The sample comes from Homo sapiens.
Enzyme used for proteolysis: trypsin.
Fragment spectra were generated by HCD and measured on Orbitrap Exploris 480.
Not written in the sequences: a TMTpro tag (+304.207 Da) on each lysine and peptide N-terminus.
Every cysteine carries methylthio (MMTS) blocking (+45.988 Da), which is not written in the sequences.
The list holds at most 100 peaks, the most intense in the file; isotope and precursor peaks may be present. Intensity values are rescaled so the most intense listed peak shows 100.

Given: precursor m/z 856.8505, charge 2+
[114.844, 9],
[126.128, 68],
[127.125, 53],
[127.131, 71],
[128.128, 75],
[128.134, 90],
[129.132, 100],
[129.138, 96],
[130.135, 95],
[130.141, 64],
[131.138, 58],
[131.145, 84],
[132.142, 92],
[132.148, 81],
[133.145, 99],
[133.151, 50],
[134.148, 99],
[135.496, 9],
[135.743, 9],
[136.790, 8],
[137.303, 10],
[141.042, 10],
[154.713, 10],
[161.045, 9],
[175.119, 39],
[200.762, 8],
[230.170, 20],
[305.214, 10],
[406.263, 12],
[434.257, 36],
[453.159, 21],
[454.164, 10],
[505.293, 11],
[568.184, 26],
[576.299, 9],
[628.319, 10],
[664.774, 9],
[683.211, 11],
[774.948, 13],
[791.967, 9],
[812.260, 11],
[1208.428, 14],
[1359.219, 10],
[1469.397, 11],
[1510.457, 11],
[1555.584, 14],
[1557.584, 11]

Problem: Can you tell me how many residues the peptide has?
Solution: Residue count: 12.

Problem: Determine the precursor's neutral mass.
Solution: In daltons, 1711.686, from (m/z − 1.00728) × 2.

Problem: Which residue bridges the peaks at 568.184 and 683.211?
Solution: Measured gap 115.027 versus residue mass 115.027: a match to aspartate (D).

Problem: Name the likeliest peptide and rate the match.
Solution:
1. EAPSPDEDDCER [99%]

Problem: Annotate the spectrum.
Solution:
- y1, 175.119
- y3, 453.159
- y4, 568.184
- y5, 683.211
- y6, 812.260
- y10, 1208.428
- b1, 434.257
- b2, 505.293
- a1, 406.263
- cleaved tag, 305.214
- tag reporter, 126.128
- tag reporter, 127.125
- tag reporter, 127.131
- tag reporter, 128.128
- tag reporter, 128.134
- tag reporter, 129.132
- tag reporter, 129.138
- tag reporter, 130.135
- tag reporter, 130.141
- tag reporter, 131.138
- tag reporter, 131.145
- tag reporter, 132.142
- tag reporter, 132.148
- tag reporter, 133.145
- tag reporter, 133.151
- tag reporter, 134.148
- y3 iso1, 454.164

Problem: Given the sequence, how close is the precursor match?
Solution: Taking 856.8568 as the calculated m/z, the error equals -7.3 ppm.